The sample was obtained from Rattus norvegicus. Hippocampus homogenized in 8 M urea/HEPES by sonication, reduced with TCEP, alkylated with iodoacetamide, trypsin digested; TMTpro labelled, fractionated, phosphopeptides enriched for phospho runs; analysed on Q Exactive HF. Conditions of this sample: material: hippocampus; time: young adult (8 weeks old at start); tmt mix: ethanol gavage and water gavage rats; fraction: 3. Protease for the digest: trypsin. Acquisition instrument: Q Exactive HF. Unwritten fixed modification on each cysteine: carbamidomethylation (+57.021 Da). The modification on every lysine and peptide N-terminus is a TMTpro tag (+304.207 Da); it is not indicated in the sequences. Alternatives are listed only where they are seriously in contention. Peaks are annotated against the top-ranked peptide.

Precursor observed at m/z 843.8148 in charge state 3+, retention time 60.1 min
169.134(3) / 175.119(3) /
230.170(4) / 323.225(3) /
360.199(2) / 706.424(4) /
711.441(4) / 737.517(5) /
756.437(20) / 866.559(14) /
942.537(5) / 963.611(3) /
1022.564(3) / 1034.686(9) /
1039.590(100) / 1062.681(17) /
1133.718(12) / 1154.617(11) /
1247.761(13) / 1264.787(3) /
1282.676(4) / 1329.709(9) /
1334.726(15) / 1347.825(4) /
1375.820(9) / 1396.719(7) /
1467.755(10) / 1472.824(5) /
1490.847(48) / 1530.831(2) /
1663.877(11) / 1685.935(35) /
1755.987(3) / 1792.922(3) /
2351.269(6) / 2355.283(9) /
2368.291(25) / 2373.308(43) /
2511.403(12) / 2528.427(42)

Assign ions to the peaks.
175.119 y1; 360.199 y3; 737.517 b1; 756.437 y7; 866.559 b2; 942.537 y9; 963.611 b3; 1022.564 y10-NH3; 1034.686 a4; 1039.590 y10; 1062.681 b4; 1133.718 b5; 1154.617 y11; 1247.761 b6; 1282.676 y12; 1347.825 a7; 1375.820 b7; 1396.719 y13; 1467.755 y14; 1472.824 b8-H2O; 1490.847 b8; 1663.877 y16; 1755.987 b11-H2O; 1792.922 y17

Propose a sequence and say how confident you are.
KEPVANQDPVSPSLVQGR
Probability: 99%

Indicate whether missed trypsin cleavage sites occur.
1, after K1.

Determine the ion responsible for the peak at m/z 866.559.
The ion b2 gives the peak at m/z 866.559; it corresponds to the first 2 residues (KE), charge 1+.

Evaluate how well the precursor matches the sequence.
The mass error is +0.7 ppm, as the calculated m/z is 843.8142.

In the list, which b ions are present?
b1, b2, b3, b4, b5, b6, b7 and b8.